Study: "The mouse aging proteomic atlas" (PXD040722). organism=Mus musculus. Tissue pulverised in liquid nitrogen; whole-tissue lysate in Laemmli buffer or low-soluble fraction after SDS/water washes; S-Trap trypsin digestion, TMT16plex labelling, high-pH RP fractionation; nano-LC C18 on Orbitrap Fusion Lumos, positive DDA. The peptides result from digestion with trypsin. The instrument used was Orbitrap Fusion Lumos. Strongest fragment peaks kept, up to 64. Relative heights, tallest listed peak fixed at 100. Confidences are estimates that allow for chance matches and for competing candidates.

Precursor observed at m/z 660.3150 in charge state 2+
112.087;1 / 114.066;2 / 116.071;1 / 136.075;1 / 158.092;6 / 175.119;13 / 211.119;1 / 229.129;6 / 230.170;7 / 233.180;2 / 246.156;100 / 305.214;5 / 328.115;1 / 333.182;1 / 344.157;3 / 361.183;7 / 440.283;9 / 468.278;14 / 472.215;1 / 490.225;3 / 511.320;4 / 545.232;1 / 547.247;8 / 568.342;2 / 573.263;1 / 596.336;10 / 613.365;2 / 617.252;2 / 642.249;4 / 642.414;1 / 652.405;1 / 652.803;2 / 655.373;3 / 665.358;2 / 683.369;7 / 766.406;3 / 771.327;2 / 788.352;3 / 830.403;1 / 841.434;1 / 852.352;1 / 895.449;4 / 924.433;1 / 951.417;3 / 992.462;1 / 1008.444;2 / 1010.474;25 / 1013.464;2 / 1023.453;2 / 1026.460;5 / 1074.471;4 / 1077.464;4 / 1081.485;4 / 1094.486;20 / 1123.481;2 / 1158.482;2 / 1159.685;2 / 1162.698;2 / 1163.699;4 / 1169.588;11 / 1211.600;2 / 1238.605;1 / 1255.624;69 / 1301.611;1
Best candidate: (+304.21)-YQSM(+15.99)EDAR
Est. probability: 99%
Modifications: a TMTpro tag on the N-terminus and oxidation on M4 | Explained intensity: 56% | Bond coverage: 7 of 7 | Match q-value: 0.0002 | Measured neutral mass: 1318.615 Da | Residues whose order the peaks leave open: none
Peak labels: 112.087: imm R-NH3, 136.075: imm Y, 158.092: y_1-NH3, 175.119: y_1, 229.129: y_2-NH3, 246.156: y_2, 305.214: tag ion, 344.157: y_3-NH3, 361.183: y_3, 440.283: a_1, 468.278: b_1, 472.215: y_4-H2O, 490.225: y_4, 568.342: a_2, 573.263: y_5-CH4SO, 596.336: b_2, 655.373: a_3, 665.358: b_3-H2O, 683.369: b_3, 766.406: b_4-CH4SO, 788.352: y_7-CH4SO, 830.403: b_4, 852.352: y_7, 895.449: b_5-CH4SO, 1010.474: b_6-CH4SO, 1074.471: b_6